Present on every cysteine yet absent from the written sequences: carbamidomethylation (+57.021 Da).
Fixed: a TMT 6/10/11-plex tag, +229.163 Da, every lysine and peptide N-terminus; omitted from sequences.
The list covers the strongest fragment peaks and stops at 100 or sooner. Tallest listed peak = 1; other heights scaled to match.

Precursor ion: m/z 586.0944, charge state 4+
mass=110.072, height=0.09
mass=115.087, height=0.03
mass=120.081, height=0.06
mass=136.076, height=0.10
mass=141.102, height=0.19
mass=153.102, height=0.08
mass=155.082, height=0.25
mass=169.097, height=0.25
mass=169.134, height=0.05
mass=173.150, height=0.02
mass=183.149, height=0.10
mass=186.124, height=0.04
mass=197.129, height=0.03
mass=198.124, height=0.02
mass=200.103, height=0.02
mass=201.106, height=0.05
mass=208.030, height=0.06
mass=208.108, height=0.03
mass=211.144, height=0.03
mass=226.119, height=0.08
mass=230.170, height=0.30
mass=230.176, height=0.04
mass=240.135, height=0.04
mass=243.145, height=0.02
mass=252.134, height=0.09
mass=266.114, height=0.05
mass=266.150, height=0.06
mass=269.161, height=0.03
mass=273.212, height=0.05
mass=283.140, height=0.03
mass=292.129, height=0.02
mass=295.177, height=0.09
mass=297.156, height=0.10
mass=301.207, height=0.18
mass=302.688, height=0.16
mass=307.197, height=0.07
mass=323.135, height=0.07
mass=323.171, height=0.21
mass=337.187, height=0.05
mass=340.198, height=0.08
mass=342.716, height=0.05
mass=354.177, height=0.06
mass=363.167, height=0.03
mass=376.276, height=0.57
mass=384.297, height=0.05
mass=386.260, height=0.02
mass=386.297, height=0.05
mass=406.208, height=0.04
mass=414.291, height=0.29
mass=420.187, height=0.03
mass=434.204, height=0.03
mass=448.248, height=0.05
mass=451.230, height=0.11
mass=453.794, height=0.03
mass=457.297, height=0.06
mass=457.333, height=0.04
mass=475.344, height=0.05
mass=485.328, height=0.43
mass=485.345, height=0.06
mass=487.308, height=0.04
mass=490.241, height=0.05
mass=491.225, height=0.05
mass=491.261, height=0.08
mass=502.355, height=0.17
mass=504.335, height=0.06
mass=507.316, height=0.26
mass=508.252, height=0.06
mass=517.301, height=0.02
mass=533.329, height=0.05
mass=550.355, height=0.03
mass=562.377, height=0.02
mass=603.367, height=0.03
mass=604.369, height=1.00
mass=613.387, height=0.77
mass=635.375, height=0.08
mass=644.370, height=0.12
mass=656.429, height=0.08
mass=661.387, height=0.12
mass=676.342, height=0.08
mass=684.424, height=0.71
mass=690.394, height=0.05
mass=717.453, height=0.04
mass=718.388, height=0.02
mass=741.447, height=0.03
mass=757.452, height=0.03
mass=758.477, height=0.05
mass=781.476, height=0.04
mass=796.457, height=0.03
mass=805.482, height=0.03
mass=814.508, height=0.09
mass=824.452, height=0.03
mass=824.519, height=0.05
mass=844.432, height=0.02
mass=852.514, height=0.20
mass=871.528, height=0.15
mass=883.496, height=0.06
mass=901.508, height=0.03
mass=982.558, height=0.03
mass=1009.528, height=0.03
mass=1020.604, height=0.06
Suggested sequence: ALAQAPAPAPGPAQGPLPMK (confidence 99%)
Mods: only the fixed ones; Calculated monoisotopic mass: 2340.3394 Da; Error: +3.9 ppm; Matched intensity: 71%; Cleavages seen: 14 of 19; Protein match: Specifically androgen-regulated gene protein (SARG, Q9BW04); Species: Homo sapiens; Order not fixed by the main ion series: P8-A9, P10-Q14
Explained peaks: 141.102 int AP-CO, 155.082 int PG, 169.097 int AP, 183.149 int PL-CO, 200.103 int AQ, 211.144 int PL, 226.119 int APG, 230.170 whole tag, 240.135 int APA, 252.134 int PGP, 266.150 int PAP, 273.212 a1, 283.140 int QGP, 297.156 int QAP, 301.207 b1, 302.688 y3^2, 323.171 int PAPG, 337.187 int APAP, 354.177 int GPAQ, 376.276 y1, 386.297 a2, 414.291 b2, 451.230 int PGPAQ, 457.333 a3, 485.328 b3, 491.261 int PAPAPG, 507.316 y2, 508.252 int PGPAQG, 604.369 y3, 613.387 b4, 656.429 a5, 684.424 b5, 717.453 y4, 781.476 b6, 814.508 y5, 824.519 a7, 852.514 b7, 871.528 y6, 982.558 y7-NH3, 1020.604 b9

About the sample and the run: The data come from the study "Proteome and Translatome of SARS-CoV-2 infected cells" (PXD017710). Biological source: Homo sapiens. Sample conditions: run type: fraction series; material: cells; fraction: 7. Protease for the digest: trypsin. The mass spectrometer used was Q Exactive HF, with HCD as the fragmentation method.